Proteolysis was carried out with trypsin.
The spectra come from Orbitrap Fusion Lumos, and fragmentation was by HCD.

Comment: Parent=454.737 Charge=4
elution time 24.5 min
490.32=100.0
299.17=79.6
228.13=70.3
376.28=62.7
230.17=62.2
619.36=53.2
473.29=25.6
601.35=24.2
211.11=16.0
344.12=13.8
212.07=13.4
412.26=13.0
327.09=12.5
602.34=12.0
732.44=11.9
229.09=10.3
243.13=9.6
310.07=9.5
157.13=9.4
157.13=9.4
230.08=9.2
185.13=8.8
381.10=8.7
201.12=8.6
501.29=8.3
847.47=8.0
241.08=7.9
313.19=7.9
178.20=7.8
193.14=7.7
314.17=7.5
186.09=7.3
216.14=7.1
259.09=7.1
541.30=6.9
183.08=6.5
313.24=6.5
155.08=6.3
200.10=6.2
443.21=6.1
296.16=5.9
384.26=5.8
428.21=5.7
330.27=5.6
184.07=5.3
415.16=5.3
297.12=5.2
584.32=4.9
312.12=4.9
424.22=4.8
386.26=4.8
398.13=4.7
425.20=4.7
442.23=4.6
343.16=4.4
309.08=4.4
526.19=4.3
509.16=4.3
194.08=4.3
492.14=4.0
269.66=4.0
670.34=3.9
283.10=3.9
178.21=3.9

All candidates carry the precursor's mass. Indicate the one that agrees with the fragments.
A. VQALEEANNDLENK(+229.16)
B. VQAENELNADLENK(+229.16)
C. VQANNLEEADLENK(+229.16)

Candidate A. Matched fragment ions of the b and y series: 10 for A, 8 for B and 7 for C.

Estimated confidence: 0.99
Peaks accounted for:
* 376.28 = y1
* 490.32 = y2
* 619.36 = y3
* 732.44 = y4
* 847.47 = y5
* 228.13 = b2
* 299.17 = b3
* 412.26 = b4
* 541.30 = b5
* 670.34 = b6
* 473.29 = y2-NH3
* 601.35 = y3-H2O
* 602.34 = y3-NH3
* 211.11 = b2-NH3
* 384.26 = a4
* 157.13 = AL-CO internal
* 185.13 = AL internal
* 186.09 = AN internal
* 200.10 = QA internal
* 229.09 = NN internal
* 230.08 = ND internal
* 241.08 = EE-H2O internal
* 243.13 = LE internal
* 259.09 = EE internal
* 296.16 = ALE-H2O internal
* 313.19 = QAL internal
* 314.17 = ALE internal
* 343.16 = NDL internal
* 344.12 = NND internal
* 415.16 = ANND internal
* 442.23 = QALE internal
* 443.21 = ALEE internal
* 230.17 = tag ion